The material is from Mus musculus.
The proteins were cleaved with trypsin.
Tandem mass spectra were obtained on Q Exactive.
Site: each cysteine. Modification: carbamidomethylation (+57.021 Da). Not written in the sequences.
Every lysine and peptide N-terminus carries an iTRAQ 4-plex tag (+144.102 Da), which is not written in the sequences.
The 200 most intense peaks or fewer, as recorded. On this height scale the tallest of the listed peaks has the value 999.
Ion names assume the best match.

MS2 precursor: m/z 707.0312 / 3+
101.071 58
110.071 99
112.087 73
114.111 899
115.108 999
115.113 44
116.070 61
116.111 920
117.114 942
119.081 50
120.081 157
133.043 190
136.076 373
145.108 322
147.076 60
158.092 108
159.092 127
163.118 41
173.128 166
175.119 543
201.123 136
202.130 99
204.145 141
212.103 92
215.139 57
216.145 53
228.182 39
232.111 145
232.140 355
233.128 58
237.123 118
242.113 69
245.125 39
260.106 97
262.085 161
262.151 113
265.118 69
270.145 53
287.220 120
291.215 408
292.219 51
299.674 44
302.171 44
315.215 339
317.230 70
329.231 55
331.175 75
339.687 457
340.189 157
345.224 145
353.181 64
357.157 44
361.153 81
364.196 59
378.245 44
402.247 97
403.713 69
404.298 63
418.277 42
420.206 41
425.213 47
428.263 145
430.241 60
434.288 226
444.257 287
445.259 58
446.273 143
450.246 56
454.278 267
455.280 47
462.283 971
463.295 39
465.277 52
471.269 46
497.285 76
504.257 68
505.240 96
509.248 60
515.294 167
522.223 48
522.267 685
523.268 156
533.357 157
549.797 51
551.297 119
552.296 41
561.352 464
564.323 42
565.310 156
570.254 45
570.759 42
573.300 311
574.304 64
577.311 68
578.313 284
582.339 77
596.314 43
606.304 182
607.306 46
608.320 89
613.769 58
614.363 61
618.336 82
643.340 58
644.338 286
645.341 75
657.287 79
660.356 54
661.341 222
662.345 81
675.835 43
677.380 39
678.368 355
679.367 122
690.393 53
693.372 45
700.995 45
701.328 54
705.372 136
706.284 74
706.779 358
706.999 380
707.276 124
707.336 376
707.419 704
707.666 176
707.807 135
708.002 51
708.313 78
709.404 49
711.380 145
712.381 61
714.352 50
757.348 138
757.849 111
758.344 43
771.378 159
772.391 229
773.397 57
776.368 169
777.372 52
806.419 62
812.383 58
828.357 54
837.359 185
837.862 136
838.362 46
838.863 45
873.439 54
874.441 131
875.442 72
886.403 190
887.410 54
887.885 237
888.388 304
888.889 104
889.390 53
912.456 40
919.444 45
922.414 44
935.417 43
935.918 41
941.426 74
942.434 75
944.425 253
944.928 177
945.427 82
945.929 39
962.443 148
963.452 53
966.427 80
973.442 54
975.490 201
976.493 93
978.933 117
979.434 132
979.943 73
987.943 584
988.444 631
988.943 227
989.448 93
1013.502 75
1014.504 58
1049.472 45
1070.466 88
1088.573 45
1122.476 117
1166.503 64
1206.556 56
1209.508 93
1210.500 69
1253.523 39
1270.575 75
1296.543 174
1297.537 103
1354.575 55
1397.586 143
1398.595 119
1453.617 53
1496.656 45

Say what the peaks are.
291.215 (y1), 454.278 (y2), 582.339 (y3), 711.380 (y4), 874.441 (y5), 975.490 (y6), 1088.573 (y7), 216.145 (b1), 329.231 (b2), 444.257 (b3), 573.300 (b4), 644.338 (b5), 772.391 (b6), 873.439 (b7), 564.323 (y3-H2O), 565.310 (y3-NH3), 693.372 (y4-H2O), 912.456 (b8-H2O), 1013.502 (b9-H2O), 101.071 (imm(Q)), 136.076 (imm(Y)), 145.108 (cleaved tag), 114.111 (reporter ion), 115.108 (reporter ion), 115.113 (reporter ion), 116.111 (reporter ion), 117.114 (reporter ion), 292.219 (y1 13C), 445.259 (b3 13C), 455.280 (y2 13C), 574.304 (b4 13C), 645.341 (b5 13C), 712.381 (y4 13C), 773.397 (b6 13C), 875.442 (y5 13C), 976.493 (y6 13C), 1014.504 (b9-H2O 13C)

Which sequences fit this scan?
1. ALDEAQTGTITYEQYK - 99%

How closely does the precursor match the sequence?
Error -0.3 ppm vs. calculated m/z 707.0314.

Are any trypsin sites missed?
Count: 0.

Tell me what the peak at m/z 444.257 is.
The peak at m/z 444.257 belongs to b3, i.e. the first 3 residues (ALD), charge 1+.